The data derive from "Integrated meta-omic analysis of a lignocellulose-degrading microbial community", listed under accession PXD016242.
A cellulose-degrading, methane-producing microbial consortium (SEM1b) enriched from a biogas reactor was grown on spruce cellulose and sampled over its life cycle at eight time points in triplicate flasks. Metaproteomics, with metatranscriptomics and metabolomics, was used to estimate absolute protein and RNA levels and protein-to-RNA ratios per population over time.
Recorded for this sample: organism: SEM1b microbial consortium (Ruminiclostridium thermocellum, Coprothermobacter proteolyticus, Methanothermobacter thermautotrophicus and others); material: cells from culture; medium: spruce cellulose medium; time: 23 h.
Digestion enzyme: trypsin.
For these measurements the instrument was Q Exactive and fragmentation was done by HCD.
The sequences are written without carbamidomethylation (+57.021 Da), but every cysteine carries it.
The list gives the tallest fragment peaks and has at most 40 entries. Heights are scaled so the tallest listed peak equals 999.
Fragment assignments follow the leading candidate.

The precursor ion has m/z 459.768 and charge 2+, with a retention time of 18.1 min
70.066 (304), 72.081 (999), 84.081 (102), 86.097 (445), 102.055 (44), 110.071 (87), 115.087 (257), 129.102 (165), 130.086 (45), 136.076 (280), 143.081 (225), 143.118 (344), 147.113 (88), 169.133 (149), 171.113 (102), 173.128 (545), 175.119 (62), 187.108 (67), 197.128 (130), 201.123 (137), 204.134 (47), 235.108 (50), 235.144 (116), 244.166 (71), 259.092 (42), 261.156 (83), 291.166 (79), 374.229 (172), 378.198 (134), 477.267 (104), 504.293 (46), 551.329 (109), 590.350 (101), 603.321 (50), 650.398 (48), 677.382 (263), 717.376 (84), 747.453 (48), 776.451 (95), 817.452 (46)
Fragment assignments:
147.113: y1
204.134: y2
291.166: y3
378.198: y4
477.267: y5
590.350: y6
677.382: y7
776.451: y8
143.081: b2
129.102: y1-H2O
130.086: y1-NH3
187.108: y2-NH3
115.087: a2
143.118: int. AV-CO
171.113: int. AV
173.128: int. SL-CO
201.123: int. SL
72.081: imm. V
84.081: imm. K-NH3
86.097: imm. L/I
Best hit: AAVSLVSSGK
ID confidence: 99%
Other possibilities: none close
Intensity explained: 68%
Cleavages seen: 8 of 9
Organism: Coprothermobacter proteolyticus
Observed mass: 917.521 Da
Order taken from the database: none